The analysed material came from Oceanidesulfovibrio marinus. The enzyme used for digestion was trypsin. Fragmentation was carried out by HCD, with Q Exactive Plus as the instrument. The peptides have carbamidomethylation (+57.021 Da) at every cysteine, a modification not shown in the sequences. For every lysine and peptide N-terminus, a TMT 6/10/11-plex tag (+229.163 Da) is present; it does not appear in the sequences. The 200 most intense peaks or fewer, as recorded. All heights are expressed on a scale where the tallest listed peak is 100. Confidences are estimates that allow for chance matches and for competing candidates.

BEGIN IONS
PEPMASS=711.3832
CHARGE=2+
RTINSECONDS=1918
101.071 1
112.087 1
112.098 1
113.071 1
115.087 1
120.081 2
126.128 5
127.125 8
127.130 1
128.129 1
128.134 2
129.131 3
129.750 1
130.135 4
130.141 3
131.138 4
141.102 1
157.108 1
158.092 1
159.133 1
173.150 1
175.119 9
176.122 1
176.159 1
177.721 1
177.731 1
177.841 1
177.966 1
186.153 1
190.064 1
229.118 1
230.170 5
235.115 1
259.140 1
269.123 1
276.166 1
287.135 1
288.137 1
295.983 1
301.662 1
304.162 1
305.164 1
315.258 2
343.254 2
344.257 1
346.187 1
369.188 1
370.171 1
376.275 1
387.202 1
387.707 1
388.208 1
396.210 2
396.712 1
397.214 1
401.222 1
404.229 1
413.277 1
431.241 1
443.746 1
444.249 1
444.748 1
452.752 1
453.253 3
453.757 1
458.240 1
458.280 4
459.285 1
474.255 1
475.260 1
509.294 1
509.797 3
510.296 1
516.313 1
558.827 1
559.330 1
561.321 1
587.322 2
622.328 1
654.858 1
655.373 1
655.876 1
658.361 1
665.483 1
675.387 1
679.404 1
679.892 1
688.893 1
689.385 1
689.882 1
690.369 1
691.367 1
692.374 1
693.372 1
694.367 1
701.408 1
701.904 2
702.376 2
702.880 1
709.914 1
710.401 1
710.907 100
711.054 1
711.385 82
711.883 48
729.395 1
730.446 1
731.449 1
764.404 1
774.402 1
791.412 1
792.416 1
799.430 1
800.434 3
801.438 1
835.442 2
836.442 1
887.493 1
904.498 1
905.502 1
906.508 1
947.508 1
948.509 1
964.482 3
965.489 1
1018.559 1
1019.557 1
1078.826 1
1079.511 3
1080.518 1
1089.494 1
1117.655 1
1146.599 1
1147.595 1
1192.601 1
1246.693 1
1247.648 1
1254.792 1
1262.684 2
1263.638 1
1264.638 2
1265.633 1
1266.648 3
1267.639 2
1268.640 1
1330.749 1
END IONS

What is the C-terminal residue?
Arginine (R)

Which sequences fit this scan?
1) IDEAAAFAQTR: confident, 99%

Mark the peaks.
101.071 immonium Q
112.087 immonium R-NH3
120.081 immonium F
126.128 tag reporter
127.125 tag reporter
127.130 tag reporter
128.129 tag reporter
128.134 tag reporter
129.131 tag reporter
130.135 tag reporter
130.141 tag reporter
131.138 tag reporter
157.108 y1-H2O
158.092 y1-NH3
175.119 y1
176.122 y1+i
230.170 cleaved tag
259.140 y2-NH3
276.166 y2
315.258 a1
343.254 b1
344.257 b1+i
387.202 y3-NH3
388.208 y3-NH3+i
404.229 y3
458.240 y4-NH3
458.280 b2
459.285 b2+i
475.260 y4
559.330 a3
587.322 b3
622.328 y5
658.361 b4
693.372 y6
702.376 p-H2O²⁺
702.880 p-H2O²⁺+i
711.385 p²⁺
711.883 p²⁺+i
729.395 b5
764.404 y7
800.434 b6
801.438 b6+i
835.442 y8
836.442 y8+i
947.508 b7
948.509 b7+i
964.482 y9
965.489 y9+i
1079.511 y10
1080.518 y10+i
1146.599 b9
1147.595 b9+i
1247.648 b10

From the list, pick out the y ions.
y1, y2, y3, y4, y5, y6, y7, y8, y9 and y10.

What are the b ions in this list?
b1, b2, b3, b4, b5, b6, b7, b9 and b10.

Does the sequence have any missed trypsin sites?
No missed sites.